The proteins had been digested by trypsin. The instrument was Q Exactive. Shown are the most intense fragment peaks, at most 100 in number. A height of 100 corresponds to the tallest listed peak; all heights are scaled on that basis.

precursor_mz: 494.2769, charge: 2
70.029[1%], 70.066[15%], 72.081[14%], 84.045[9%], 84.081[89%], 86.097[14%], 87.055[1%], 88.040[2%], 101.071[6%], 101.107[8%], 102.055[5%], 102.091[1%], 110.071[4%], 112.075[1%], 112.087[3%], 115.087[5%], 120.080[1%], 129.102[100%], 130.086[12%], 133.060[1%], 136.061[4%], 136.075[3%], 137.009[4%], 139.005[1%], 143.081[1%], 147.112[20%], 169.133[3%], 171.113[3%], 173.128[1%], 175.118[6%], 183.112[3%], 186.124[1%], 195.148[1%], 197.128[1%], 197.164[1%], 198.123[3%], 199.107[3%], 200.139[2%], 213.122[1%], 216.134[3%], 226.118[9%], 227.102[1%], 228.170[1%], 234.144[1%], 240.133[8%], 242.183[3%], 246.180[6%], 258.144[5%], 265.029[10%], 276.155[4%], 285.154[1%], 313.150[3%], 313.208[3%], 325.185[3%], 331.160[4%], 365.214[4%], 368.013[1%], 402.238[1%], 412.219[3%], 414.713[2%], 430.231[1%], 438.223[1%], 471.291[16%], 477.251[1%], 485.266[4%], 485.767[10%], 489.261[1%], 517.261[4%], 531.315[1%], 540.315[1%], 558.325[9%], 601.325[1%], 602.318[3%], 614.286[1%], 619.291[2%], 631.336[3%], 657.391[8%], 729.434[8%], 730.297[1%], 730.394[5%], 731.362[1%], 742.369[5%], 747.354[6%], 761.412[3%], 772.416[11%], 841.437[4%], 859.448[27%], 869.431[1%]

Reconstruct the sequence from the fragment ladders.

The precursor m/z of 494.2769 at charge 2+ translates to a neutral mass of 986.539 Da.

From a start of water plus a proton (19.018), the y ions read from the C-terminal end:
y1 147.112: +128.094 = K
y2 246.180: +99.068 = V
y4 471.291: +225.111 = a gap that fits P + Q (order open)
y5 558.325: +87.034 = S
y6 657.391: +99.066 = V
y7 772.416: +115.025 = D
y8 859.448: +87.032 = S
Last y ion to MH+: 128.10 = K

From the N-terminus, the b series, with one proton (1.007) as its origin:
b2 216.134: +215.127 = a gap that fits K + S (order open)
b3 331.160: +115.026 = D
b4 430.231: +99.071 = V
b5 517.261: +87.030 = S
b7 742.369: +225.108 = a gap that fits P + Q (order open)
b8 841.437: +99.068 = V
The whole peptide (MH+ - H2O) lies 128.10 above the last b ion, matching K

Together the steps give KSDVS<225.108>VK, with each open stretch written as its mass.

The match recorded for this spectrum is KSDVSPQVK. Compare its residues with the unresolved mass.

225.108 Da is PQ, whose residues add up to 225.111.
Whole peptide: calculated 986.540 Da, measured 986.539.

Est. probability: 0.99
Assigned peaks:
70.066 → immonium P
72.081 → immonium V
84.045 → immonium Q-17
84.081 → immonium K-17
88.040 → immonium D
101.071 → immonium Q
101.107 → a1
129.102 → y1-18
130.086 → y1-17
147.112 → y1
198.123 → b2-18
199.107 → b2-17
216.134 → b2
228.170 → y2-18
246.180 → y2
313.150 → b3-18
325.185 → PQV internal
331.160 → b3
412.219 → b4-18
430.231 → b4
471.291 → y4
485.266 → precursor-18^2
485.767 → precursor-17^2
489.261 → a5
517.261 → b5
540.315 → y5-18
558.325 → y5
657.391 → y6
742.369 → b7
772.416 → y7
841.437 → b8
859.448 → y8